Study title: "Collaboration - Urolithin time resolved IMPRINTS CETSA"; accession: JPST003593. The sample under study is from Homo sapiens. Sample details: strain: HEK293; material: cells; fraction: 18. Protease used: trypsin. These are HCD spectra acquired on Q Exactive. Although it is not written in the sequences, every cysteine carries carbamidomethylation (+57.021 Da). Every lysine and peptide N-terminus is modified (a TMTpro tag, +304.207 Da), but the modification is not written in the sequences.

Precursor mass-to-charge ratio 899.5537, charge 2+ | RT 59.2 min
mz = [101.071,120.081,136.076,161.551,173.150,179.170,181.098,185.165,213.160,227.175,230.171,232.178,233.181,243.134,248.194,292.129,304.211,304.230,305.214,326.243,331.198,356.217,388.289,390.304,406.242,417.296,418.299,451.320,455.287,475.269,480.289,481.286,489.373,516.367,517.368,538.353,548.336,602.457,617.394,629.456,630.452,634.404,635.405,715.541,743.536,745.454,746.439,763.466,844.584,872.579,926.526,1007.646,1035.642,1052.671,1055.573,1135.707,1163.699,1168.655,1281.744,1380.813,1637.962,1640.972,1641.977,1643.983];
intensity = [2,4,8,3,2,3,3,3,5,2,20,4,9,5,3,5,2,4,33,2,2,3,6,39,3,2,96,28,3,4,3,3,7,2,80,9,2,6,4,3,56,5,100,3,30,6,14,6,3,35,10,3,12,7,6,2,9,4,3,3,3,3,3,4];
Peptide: IVILEYQPSK (almost certain, 99%)
Calculated monoisotopic mass: 1797.0897 Da
Precursor error: +1.7 ppm
Matched intensity: 85%
Bonds covered: 9 of 9
Source protein: Splicing factor 3B subunit 3 (SF3B3, Q15393)
Protein positions: 87-96
Residues whose order the peaks leave open: none
Fragment matches:
635.405 y3
418.299 b1
517.368 b2
630.452 b3
390.304 a1
872.579 b5
305.214 whole tag
743.536 b4
451.320 y1
746.439 y4-NH3
1035.642 b6
926.526 y5
1163.699 b7
538.353 y2
136.076 Y immonium
489.373 a2
602.457 a3
1055.573 y6
745.454 y4-H2O
763.466 y4
243.134 int. LE
213.160 int. VI
292.129 int. YQ
617.394 y3-H2O
1168.655 y7
1281.744 y8
1380.813 y9
356.217 int. ILE
455.287 int. VILE
844.584 a5
185.165 int. VI-CO
1007.646 a6
715.541 a4
101.071 Q immonium
227.175 int. IL
1135.707 a7
326.243 int. VIL